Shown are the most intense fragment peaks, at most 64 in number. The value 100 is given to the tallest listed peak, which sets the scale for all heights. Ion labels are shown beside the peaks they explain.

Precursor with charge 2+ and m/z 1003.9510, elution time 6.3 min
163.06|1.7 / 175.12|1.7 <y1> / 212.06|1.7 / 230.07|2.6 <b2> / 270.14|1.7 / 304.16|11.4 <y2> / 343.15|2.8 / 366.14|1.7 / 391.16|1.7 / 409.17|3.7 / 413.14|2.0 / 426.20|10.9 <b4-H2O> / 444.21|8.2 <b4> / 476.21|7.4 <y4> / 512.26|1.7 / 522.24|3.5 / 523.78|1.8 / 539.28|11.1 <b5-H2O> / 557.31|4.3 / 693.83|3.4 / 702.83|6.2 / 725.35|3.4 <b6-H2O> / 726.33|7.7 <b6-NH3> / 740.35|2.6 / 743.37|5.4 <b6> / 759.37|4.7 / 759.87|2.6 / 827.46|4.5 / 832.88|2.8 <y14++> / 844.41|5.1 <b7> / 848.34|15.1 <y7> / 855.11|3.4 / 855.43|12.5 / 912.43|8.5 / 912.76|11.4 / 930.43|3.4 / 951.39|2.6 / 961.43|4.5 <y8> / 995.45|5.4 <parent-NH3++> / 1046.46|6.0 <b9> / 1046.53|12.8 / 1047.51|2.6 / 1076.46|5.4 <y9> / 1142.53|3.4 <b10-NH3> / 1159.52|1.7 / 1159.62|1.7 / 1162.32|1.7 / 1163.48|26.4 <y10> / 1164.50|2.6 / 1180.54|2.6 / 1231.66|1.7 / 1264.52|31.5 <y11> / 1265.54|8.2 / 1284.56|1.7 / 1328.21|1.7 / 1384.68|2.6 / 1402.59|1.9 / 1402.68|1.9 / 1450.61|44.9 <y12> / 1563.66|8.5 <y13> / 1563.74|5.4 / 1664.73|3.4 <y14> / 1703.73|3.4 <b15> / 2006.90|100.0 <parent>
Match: DNLTLWTSDLNEEGDER
ID confidence: confident
Other contenders: none found
Modifications: none
Chemical formula: C83H127N23O35
Monoisotopic mass: 2005.8865 Da
Share of listed intensity explained: 70%
Cleavages seen: 12 of 16
Stretches of unproven order: D1-N2, N11-E13, G14-D15

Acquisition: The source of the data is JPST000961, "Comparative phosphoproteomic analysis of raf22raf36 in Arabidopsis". Sample: Arabidopsis thaliana. The peptides result from digestion with trypsin. The instrument was TripleTOF 5600.